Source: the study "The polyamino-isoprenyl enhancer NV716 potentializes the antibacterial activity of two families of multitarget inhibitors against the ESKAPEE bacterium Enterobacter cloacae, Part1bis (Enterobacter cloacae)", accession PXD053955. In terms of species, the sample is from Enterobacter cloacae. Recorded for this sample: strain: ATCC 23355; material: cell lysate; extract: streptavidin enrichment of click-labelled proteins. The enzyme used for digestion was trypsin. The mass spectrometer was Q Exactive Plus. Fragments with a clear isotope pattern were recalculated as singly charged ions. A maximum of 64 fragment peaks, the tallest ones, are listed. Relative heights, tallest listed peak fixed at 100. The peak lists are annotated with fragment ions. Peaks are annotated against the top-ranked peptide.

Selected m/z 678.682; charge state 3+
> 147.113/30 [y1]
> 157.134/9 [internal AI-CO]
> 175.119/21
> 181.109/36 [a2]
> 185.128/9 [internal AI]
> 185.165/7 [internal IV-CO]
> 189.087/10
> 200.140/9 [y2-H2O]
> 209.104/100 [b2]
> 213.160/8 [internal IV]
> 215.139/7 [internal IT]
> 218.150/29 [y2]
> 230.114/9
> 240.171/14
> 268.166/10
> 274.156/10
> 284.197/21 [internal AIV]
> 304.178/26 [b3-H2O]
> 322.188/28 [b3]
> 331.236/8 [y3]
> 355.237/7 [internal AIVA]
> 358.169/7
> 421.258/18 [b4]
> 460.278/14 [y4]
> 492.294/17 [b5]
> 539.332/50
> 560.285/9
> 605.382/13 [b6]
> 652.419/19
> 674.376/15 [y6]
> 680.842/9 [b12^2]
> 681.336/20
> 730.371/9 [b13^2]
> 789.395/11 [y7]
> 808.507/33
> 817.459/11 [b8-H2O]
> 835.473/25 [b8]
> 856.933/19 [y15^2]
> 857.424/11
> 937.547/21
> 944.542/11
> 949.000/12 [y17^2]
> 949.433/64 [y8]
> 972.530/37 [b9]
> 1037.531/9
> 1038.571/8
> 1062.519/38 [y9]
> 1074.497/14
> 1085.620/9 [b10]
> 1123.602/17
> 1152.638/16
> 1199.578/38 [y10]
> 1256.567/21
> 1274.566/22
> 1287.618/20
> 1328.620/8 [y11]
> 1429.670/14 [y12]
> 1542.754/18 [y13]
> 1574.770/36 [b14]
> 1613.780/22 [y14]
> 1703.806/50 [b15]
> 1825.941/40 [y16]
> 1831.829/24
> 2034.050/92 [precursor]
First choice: HAIVAITEHIC[Carbamidomethyl]DVDELAK [99%]
Formula: C88H144N24O29S | Explained intensity: 70% | Bond coverage: 17 of 17 | Protein's organism: Enterobacter cloacae | Measured neutral mass: 2033.024 Da | Stretches of unproven order: none